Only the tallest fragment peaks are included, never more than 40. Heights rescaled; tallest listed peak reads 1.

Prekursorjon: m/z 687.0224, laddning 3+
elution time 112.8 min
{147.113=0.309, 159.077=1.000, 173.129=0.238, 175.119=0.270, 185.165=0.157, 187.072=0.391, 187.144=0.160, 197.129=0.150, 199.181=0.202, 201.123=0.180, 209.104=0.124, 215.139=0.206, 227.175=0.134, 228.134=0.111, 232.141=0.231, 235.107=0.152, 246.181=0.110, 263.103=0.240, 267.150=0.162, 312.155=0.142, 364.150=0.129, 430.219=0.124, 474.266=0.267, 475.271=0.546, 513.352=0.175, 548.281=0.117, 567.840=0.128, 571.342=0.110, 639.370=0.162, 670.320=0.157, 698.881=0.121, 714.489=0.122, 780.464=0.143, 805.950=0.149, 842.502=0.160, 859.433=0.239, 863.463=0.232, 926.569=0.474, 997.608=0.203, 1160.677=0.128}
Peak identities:
y1 +K	147.113
y2 +V	246.181
y6	714.489
y8 +PD	926.569
y9 +A	997.608
y10++ +H	567.840
y12++ +FD	698.881
y14++ +TL	805.950
y15++ +D	863.463
b2 +DA	187.072
a2	159.077
internal-FDT	364.150
Top candidate: DAFDTLFDHAPDKLNLVK [99%]
Chemical formula: C94H143N23O29
Calculated monoisotopic mass: 2058.0422 Da
Share of listed intensity explained: 39%
Bonds covered: 10 of 17
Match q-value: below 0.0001
Source protein: Beta-parvin (Parvb, Q9ES46)
Species: Mus musculus
Precursor neutral mass: 2058.045 Da
Residues the ladder does not order: D1-A2, T5-L6, F7-D8, P11-D12, K13-L16

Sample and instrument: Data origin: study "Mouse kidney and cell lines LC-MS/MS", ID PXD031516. The sample analysed here came from Mus musculus. Sample details: genotype: wild type. Digestion was done with trypsin. Tandem mass spectra were obtained by HCD.